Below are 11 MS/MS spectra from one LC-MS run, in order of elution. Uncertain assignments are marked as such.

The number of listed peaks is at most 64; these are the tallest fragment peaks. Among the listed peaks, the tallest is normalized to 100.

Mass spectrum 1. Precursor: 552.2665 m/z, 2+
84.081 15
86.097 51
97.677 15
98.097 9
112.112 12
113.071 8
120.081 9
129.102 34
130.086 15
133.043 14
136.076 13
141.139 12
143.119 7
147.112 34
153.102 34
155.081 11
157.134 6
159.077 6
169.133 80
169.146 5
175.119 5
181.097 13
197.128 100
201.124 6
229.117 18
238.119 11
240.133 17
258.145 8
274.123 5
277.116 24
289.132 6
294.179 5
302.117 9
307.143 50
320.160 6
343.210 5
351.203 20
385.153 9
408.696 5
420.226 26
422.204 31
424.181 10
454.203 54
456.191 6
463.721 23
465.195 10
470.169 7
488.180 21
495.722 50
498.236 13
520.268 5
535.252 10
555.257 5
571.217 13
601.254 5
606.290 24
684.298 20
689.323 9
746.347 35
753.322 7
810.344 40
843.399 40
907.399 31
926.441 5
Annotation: [(147.11, "y1"), (307.14, "y2"), (420.23, "y3"), (535.25, "y4"), (606.29, "y5"), (753.32, "y6"), (810.34, "y7"), (907.40, "y8"), (454.20, "y8++"), (197.13, "b2"), (294.18, "b3"), (351.20, "b4"), (498.24, "b5"), (684.30, "b7"), (129.10, "y1-H2O"), (130.09, "y1-NH3"), (289.13, "y2-H2O"), (689.32, "y6-CH4SO"), (746.35, "y7-CH4SO"), (843.40, "y8-CH4SO"), (422.20, "y8-CH4SO++"), (112.11, "a1"), (169.13, "a2"), (155.08, "internal GP"), (201.12, "internal DI-CO"), (229.12, "internal DI"), (274.12, "internal IC[Carbamidomethyl]"), (302.12, "internal PGM[Oxidation]"), (488.18, "internal PGM[Oxidation]AD"), (84.08, "imm(K-NH3)"), (86.10, "imm(L/I)"), (133.04, "imm(C(cam))")]
Top candidate: [Delta:H(2)C(2)]-LGPGM[Oxidation]ADIC[Carbamidomethyl]K
Conf.: 0.85
Precursor mass error: +3.0 ppm | Bonds covered: 8 of 9 | From protein: Prosaposin (PSAP, P07602) | Protein positions: 233-242 | Species: Homo sapiens

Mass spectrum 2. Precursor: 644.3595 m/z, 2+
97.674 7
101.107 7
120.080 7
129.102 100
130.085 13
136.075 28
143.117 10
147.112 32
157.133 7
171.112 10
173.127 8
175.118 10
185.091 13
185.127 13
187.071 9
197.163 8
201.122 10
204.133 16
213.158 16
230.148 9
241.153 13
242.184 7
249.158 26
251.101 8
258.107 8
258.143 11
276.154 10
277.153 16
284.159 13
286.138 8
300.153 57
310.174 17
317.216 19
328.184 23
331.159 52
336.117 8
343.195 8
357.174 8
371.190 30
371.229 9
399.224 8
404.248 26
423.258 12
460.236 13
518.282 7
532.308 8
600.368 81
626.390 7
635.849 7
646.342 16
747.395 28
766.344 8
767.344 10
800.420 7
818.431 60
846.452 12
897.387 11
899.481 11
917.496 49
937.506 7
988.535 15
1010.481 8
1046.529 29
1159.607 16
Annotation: [(147.11, "y1"), (276.15, "y2"), (518.28, "y4"), (646.34, "y5"), (846.45, "y7"), (917.50, "y8"), (1046.53, "y9"), (1159.61, "y10"), (242.18, "b2"), (371.23, "b3"), (899.48, "b8"), (129.10, "y1-H2O"), (130.09, "y1-NH3"), (258.14, "y2-H2O"), (101.11, "a1"), (635.85, "p-NH3++")]
Top candidate: KLQ[Deamidated]ATVQELQ[Deamidated]K
Conf.: 0.99
Molecular formula: C56H98N14O20 | Precursor mass error: -2.9 ppm | Bonds covered: 9 of 10 | From protein: Coronin-1A (CORO1A, P31146) | Protein positions: 439-449 | Species: Homo sapiens

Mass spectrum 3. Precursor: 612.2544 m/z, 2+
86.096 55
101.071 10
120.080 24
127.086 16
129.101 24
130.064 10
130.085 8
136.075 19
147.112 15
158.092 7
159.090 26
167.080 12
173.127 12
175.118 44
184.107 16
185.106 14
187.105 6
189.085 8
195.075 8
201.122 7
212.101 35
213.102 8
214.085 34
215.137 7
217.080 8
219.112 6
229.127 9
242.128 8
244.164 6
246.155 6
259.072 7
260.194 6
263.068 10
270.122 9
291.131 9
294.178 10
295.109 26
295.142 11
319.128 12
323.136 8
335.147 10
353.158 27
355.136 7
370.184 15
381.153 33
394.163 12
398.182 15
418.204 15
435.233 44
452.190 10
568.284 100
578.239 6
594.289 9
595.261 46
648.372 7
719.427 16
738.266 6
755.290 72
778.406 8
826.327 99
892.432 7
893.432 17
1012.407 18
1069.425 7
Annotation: [(175.12, "y1"), (435.23, "y3"), (595.26, "y4"), (755.29, "y5"), (826.33, "y6"), (1012.41, "y7"), (1069.43, "y8"), (212.10, "b2"), (398.18, "b3"), (158.09, "y1-NH3"), (418.20, "y3-NH3"), (578.24, "y4-NH3"), (738.27, "y5-NH3"), (195.08, "b2-NH3"), (381.15, "b3-NH3"), (452.19, "b4-NH3"), (127.09, "a1"), (184.11, "a2"), (370.18, "a3"), (101.07, "imm(Q)"), (136.08, "imm(Y)"), (159.09, "imm(W)")]
Top candidate: [Delta:H(2)C(2)]-QGWAC[Carbamidomethyl]C[Carbamidomethyl]PYR
Conf.: 0.90
Precursor mass error: -5.7 ppm | Bonds covered: 7 of 8 | From protein: Progranulin (GRN, P28799) | Protein positions: 539-547 | Species: Homo sapiens

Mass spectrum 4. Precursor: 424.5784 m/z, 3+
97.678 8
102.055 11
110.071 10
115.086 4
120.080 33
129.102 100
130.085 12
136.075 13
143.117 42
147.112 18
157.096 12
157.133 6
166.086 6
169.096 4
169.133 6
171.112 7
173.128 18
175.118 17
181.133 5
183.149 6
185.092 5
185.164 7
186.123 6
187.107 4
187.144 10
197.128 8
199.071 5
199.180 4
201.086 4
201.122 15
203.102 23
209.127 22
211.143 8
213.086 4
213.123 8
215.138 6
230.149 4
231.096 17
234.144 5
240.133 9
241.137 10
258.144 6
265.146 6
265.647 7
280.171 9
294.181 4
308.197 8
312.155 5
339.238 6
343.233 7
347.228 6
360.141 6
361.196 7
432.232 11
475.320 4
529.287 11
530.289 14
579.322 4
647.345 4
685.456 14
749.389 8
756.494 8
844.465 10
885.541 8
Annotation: [(147.11, "y1"), (234.14, "y2"), (347.23, "y3"), (475.32, "y4"), (685.46, "y6"), (343.23, "y6++"), (756.49, "y7"), (885.54, "y8"), (157.10, "b2"), (258.14, "b3"), (130.09, "y1-NH3"), (240.13, "b3-H2O"), (129.10, "a2"), (230.15, "a3"), (339.24, "internal PLK"), (360.14, "internal TEE"), (102.06, "imm(E)")]
Top candidate: GVTEEAPLKLSK
Conf.: 0.99
Molecular formula: C56H98N14O19 | Precursor mass error: +0.1 ppm | Bonds covered: 9 of 11 | From protein: Alpha-1-antitrypsin (SERPINA1, P01009) | Protein positions: 344-355 | Species: Homo sapiens

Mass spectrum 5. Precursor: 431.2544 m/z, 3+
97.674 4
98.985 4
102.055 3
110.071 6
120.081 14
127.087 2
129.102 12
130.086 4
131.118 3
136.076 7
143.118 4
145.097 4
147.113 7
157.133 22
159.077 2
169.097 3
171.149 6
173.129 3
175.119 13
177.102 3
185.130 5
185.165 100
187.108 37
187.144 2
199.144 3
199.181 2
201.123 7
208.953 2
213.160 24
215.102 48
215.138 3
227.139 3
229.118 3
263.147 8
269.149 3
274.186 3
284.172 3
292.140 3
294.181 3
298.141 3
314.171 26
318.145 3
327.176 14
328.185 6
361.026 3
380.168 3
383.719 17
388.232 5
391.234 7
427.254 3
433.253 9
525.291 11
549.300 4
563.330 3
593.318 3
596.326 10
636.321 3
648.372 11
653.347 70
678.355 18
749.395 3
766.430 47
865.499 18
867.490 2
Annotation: [(175.12, "y1"), (274.19, "y2"), (388.23, "y3"), (525.29, "y4"), (263.15, "y4++"), (596.33, "y5"), (653.35, "y6"), (327.18, "y6++"), (766.43, "y7"), (383.72, "y7++"), (865.50, "y8"), (433.25, "y8++"), (213.16, "b2"), (328.19, "b3"), (427.25, "b4"), (636.32, "y6-NH3"), (185.17, "a2"), (171.15, "internal VV-CO"), (187.11, "internal VN[Deamidated]-CO"), (199.14, "internal VV"), (215.10, "internal VN[Deamidated]"), (314.17, "internal VN[Deamidated]V"), (380.17, "internal GAHN"), (110.07, "imm(H)")]
Top candidate: LVN[Deamidated]VVLGAHNVR
Conf.: 0.99
Molecular formula: C57H98N18O16 | Precursor mass error: +0.4 ppm | Bonds covered: 10 of 11 | From protein: Myeloblastin (PRTN3, P24158) | Protein positions: 80-91 | Species: Homo sapiens

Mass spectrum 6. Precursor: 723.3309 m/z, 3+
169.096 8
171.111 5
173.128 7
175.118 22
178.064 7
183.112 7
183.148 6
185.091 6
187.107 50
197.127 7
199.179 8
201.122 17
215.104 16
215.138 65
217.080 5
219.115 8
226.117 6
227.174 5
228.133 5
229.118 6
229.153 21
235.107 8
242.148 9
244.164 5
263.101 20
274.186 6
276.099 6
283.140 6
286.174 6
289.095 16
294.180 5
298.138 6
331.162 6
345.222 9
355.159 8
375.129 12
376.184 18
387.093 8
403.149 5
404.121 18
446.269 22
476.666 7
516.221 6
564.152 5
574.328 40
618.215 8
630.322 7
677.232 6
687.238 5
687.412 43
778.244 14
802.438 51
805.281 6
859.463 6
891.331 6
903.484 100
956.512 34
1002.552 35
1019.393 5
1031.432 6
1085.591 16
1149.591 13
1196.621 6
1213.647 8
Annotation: [(175.12, "y1"), (274.19, "y2"), (345.22, "y3"), (446.27, "y4"), (574.33, "y5"), (687.41, "y6"), (802.44, "y7"), (903.48, "y8"), (1002.55, "y9"), (1149.59, "y10"), (215.10, "b2"), (375.13, "b3"), (618.22, "b5"), (778.24, "b6"), (891.33, "b7"), (1019.39, "b8"), (1085.59, "y10-CH4SO"), (1213.65, "y11-CH4SO"), (630.32, "y11-H2O++"), (187.11, "a2"), (171.11, "internal AV"), (173.13, "internal VT-CO"), (183.11, "internal VT-H2O"), (201.12, "internal VT"), (217.08, "internal TD"), (229.12, "internal DI"), (242.15, "internal IQ"), (276.10, "internal QM[Oxidation]"), (289.10, "internal C[Carbamidomethyl]Q"), (404.12, "internal C[Carbamidomethyl]QD"), (564.15, "internal C[Carbamidomethyl]QDC[Carbamidomethyl]")]
Top candidate: DVC[Carbamidomethyl]QDC[Carbamidomethyl]IQM[Oxidation]VTDIQTAVR
Conf.: 0.99
Molecular formula: C86H146N26O33S3 | Precursor mass error: +0.0 ppm | Bonds covered: 15 of 17 | From protein: Prosaposin (PSAP, P07602) | Protein positions: 196-213 | Species: Homo sapiens

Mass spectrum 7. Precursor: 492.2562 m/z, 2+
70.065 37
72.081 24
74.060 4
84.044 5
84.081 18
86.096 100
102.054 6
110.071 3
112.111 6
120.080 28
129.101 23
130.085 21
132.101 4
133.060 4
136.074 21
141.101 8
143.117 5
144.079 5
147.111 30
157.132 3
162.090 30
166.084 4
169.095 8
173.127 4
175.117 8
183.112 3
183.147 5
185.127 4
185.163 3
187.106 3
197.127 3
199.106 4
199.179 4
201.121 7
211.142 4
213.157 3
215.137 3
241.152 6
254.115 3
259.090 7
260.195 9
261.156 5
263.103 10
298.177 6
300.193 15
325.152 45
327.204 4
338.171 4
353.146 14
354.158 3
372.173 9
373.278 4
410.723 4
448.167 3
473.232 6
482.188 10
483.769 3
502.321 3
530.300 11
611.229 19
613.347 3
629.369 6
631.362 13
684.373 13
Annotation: [(147.11, "y1"), (260.20, "y2"), (373.28, "y3"), (502.32, "y4"), (631.36, "y5"), (353.15, "b2"), (482.19, "b3"), (611.23, "b4"), (129.10, "y1-H2O"), (130.09, "y1-NH3"), (613.35, "y5-H2O"), (162.09, "a1"), (325.15, "a2"), (259.09, "internal EE"), (372.17, "internal EEL"), (84.04, "imm(E-H2O)"), (84.08, "imm(K-NH3)"), (86.10, "imm(L/I)"), (102.05, "imm(E)"), (136.07, "imm(Y)")]
Top candidate: [Delta:H(2)C(2)]-YYEELLK
Conf.: 0.85
Precursor mass error: -3.4 ppm | Bonds covered: 5 of 6 | From protein: Protein FAM91A1 (FAM91A1, Q658Y4) | Protein positions: 63-69 | Species: Homo sapiens

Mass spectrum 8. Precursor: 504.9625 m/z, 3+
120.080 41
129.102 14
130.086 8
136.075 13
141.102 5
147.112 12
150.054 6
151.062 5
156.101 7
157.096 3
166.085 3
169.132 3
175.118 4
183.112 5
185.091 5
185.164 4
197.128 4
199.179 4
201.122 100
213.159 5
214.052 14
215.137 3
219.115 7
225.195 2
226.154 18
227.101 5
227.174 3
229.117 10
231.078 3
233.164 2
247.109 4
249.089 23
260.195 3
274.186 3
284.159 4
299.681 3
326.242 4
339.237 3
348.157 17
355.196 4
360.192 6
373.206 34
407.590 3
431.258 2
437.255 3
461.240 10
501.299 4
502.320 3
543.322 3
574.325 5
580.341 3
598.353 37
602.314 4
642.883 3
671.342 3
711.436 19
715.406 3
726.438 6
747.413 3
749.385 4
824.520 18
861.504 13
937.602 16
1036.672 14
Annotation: [(147.11, "y1"), (373.21, "y3"), (501.30, "y4"), (598.35, "y5"), (299.68, "y5++"), (711.44, "y6"), (824.52, "y7"), (937.60, "y8"), (1036.67, "y9"), (642.88, "y11++"), (229.12, "b2"), (129.10, "y1-H2O"), (130.09, "y1-NH3"), (355.20, "y3-H2O"), (580.34, "y5-H2O"), (671.34, "b6-H2O"), (201.12, "a2"), (185.16, "internal VL-CO"), (197.13, "internal IT-H2O"), (199.18, "internal LI-CO"), (213.16, "internal VL"), (215.14, "internal IT"), (219.12, "internal M[Oxidation]V-CO"), (226.15, "internal PK"), (227.10, "internal PE"), (227.17, "internal LI"), (231.08, "internal TM[Oxidation]-H2O"), (247.11, "internal M[Oxidation]V"), (249.09, "internal TM[Oxidation]"), (326.24, "internal VLI"), (339.24, "internal LPK"), (348.16, "internal TM[Oxidation]V"), (360.19, "internal M[Oxidation]VL"), (461.24, "internal ITM[Oxidation]V")]
Top candidate: DITM[Oxidation]VLILPKPEK
Conf.: 0.99
Molecular formula: C69H121N15O20S | Precursor mass error: +1.6 ppm | Bonds covered: 9 of 12 | From protein: Antithrombin-III (SERPINC1, P01008) | Protein positions: 310-322 | Species: Homo sapiens

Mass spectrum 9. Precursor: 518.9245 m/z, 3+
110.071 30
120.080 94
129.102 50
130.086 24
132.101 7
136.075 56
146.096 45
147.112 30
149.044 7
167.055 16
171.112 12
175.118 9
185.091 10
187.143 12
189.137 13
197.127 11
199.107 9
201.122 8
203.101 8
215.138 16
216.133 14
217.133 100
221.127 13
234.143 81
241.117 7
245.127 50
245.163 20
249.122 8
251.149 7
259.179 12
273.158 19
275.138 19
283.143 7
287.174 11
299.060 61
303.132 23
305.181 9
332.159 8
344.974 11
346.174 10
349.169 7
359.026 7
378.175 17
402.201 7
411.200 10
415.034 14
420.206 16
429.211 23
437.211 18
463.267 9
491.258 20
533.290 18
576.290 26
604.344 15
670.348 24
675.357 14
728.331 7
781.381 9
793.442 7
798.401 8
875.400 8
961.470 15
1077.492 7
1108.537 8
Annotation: [(147.11, "y1"), (234.14, "y2"), (349.17, "y3"), (420.21, "y4"), (533.29, "y5"), (670.35, "y6"), (798.40, "y7"), (961.47, "y8"), (1108.54, "y9"), (245.13, "b2"), (346.17, "b3"), (129.10, "y1-H2O"), (130.09, "y1-NH3"), (216.13, "y2-H2O"), (781.38, "y7-NH3"), (429.21, "b4-H2O"), (146.10, "a1"), (217.13, "a2"), (185.09, "internal TT-H2O"), (203.10, "internal TT"), (221.13, "internal TF-CO"), (249.12, "internal TF"), (251.15, "internal HL"), (437.21, "internal HLAD"), (110.07, "imm(H)"), (120.08, "imm(F)"), (136.08, "imm(Y)")]
Top candidate: [Delta:H(2)C(2)]-FATTFYQHLADSK
Conf.: 0.85
Precursor mass error: +0.1 ppm | Bonds covered: 11 of 12 | From protein: Antithrombin-III (SERPINC1, P01008) | Protein positions: 90-102 | Species: Homo sapiens

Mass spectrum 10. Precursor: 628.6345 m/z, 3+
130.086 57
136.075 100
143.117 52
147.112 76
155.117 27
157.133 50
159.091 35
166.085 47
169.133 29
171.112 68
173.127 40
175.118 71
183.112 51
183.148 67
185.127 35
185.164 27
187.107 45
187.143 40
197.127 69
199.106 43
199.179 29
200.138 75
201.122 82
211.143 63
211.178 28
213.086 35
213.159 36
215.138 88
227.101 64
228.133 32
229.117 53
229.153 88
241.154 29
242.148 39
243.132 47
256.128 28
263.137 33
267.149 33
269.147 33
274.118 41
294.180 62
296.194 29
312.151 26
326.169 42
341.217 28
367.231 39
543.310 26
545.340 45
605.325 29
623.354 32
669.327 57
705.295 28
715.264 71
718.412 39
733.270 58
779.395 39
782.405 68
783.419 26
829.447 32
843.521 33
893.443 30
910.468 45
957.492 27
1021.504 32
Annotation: [(147.11, "y1"), (294.18, "y2"), (197.13, "y3++"), (669.33, "y5"), (782.41, "y6"), (910.47, "y7"), (171.11, "b2"), (242.15, "b3"), (130.09, "y1-NH3"), (605.33, "y5-CH4SO"), (718.41, "y6-CH4SO"), (893.44, "y7-NH3"), (1021.50, "y8-NH3"), (715.26, "b7-H2O"), (143.12, "a2")]
Top candidate: LGAC[Carbamidomethyl]N[Deamidated]DTLQQLM[Oxidation]EVFK
Conf.: 0.90
Molecular formula: C80H130N20O28S2 | Precursor mass error: +0.6 ppm | Bonds covered: 8 of 15 | From protein: Antithrombin-III (SERPINC1, P01008) | Protein positions: 124-139 | Species: Homo sapiens

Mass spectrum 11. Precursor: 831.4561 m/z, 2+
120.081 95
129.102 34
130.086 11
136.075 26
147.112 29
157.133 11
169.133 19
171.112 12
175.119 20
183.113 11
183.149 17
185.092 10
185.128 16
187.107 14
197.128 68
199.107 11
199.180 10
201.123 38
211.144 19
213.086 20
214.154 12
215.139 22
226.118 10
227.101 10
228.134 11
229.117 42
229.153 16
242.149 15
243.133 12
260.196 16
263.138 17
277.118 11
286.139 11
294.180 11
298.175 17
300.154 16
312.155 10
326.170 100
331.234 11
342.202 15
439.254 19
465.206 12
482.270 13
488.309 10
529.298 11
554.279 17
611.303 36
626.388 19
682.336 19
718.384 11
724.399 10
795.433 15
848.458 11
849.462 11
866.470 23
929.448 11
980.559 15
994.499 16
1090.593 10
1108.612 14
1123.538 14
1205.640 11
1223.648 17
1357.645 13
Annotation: [(147.11, "y1"), (260.20, "y2"), (488.31, "y4"), (229.12, "b2"), (342.20, "b3"), (129.10, "y1-H2O"), (130.09, "y1-NH3"), (201.12, "a2"), (286.14, "internal ADV"), (300.15, "internal LAD"), (120.08, "imm(F)")]
Top candidate: N[Deamidated]LLADVETFVADILK
Conf.: 0.50

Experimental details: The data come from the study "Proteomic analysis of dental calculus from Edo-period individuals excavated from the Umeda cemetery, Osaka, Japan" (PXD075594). Sample origin: Homo sapiens. Palaeoproteomic analysis of dental calculus from premodern commoners buried in an urban cemetery, used to identify dietary proteins and assess the accessibility of food items. Calculus from each individual was extracted separately, and EDTA and pellet fractions were analysed by LC-MS/MS alongside bone collagen stable isotope analysis. Recorded for this sample: material: dental calculus (archaeological). Digestion: trypsin. Setup: Q Exactive Plus, HCD.